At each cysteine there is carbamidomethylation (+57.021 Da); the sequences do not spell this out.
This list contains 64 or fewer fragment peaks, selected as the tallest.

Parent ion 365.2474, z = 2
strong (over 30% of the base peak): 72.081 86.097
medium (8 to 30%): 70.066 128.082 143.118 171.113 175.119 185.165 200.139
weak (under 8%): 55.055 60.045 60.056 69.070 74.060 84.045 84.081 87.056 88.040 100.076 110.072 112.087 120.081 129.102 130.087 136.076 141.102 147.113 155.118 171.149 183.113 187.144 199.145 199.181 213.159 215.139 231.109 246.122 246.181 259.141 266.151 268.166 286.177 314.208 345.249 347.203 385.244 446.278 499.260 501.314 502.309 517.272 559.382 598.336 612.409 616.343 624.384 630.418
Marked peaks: 72.08 [imm V], 74.06 [imm T], 84.08 [imm K-17], 86.10 [imm L/I], 129.10 [y1-18], 130.09 [y1-17], 143.12 [a2], 147.11 [y1], 171.11 [b2], 171.15 [int VV-28], 185.17 [int IV-28], 187.14 [int TI-28], 199.15 [int VV], 213.16 [int IV], 215.14 [int TI], 246.18 [y2], 268.17 [int ATI-18], 286.18 [int ATI], 314.21 [int TIV], 345.25 [y3], 385.24 [b4], 559.38 [y5], 612.41 [y6-18], 630.42 [y6]
Interpretation: VATIVVK [almost certain]
Modifications: none | Theoretical neutral mass: 728.4796 Da | Mass error: +0.9 ppm | Share of listed intensity explained: 69% | Order taken from the database: T3-I4

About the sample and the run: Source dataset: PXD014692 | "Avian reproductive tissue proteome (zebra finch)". The origin of the sample is Taeniopygia guttata. Experimental condition: run type: fraction series; extract: RIPA buffer protein extract, SDS-PAGE in-gel tryptic digest. Digestion protease: trypsin. Fragment spectra were generated by HCD and measured on Q Exactive.